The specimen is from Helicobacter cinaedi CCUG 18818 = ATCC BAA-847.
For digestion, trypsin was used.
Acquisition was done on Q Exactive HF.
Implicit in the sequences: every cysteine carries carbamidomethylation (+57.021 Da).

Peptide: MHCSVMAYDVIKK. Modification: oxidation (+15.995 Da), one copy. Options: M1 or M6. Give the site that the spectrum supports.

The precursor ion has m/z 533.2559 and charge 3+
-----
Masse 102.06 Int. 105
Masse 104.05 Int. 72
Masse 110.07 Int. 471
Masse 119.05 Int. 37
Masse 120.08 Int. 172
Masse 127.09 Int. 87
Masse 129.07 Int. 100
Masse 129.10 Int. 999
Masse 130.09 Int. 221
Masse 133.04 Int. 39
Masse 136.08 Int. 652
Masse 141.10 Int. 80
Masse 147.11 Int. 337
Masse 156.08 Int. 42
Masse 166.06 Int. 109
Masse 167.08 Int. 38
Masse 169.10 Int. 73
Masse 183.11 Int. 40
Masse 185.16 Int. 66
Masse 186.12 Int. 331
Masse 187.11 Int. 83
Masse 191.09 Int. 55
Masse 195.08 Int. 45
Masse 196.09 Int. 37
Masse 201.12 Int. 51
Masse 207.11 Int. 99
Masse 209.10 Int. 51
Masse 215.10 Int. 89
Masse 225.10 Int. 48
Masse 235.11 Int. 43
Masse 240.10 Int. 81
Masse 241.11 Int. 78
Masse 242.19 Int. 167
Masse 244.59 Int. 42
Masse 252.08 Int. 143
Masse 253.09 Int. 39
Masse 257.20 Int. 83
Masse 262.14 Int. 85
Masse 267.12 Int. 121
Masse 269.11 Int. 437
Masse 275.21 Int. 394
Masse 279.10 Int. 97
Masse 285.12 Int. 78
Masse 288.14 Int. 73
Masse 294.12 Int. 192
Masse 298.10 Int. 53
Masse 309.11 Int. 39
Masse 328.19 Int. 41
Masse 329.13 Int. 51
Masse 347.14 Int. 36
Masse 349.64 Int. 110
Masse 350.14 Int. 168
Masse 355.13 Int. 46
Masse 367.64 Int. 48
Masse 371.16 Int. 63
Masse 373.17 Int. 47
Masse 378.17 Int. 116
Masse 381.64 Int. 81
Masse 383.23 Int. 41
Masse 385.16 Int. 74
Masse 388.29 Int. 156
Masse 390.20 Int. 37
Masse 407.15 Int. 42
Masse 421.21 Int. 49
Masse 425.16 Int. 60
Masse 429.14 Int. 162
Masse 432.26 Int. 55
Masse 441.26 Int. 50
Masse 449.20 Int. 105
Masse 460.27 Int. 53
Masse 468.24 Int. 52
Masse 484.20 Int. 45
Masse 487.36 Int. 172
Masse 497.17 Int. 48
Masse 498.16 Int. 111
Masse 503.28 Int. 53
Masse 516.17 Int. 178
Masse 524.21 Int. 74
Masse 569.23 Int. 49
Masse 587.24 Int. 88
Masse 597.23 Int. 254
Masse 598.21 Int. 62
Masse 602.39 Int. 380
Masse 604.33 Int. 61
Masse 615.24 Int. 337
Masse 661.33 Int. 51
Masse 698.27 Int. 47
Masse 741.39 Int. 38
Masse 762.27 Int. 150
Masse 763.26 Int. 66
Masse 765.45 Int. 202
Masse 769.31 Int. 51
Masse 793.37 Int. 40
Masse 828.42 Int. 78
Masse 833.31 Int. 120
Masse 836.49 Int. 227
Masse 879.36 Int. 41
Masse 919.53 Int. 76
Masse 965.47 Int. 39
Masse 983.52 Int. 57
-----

The modification resides on M6; written in full, MHCSVM[Oxidation]AYDVIKK. Placement on M6 fits b_2 at 269.11, b_4 at 516.17 and b_5 at 615.24; placement on M1 does not.

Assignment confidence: 99%
Interpreted peaks:
104.05 Imm-M
110.07 Imm-H
129.10 y_1-H2O
130.09 y_1-NH3
133.04 Imm-C(cam)
136.08 Imm-Y
147.11 y_1
169.10 internal SV-H2O
187.11 internal SV
207.11 internal AY-CO
215.10 internal DV
235.11 internal AY
241.11 a_2
242.19 internal IK
257.20 y_2-H2O
269.11 b_2
275.21 y_2
279.10 internal YD
298.10 internal HC
328.19 internal DVI
329.13 internal CSV-H2O
347.14 internal CSV
350.14 internal AYD
378.17 internal YDV
381.64 b_6 2+
383.23 y_6 2+
388.29 y_3
429.14 b_3
449.20 internal AYDV
484.20 internal HCSV
487.36 y_4
497.17 internal M[Oxidation]AYD
498.16 b_4-H2O
516.17 b_4
587.24 a_5
597.23 b_5-H2O
602.39 y_5
615.24 b_5
698.27 b_6-CH4SO
762.27 b_6
765.45 y_6
769.31 b_7-CH4SO
833.31 b_7
836.49 y_7
919.53 y_8-CH4SO
983.52 y_8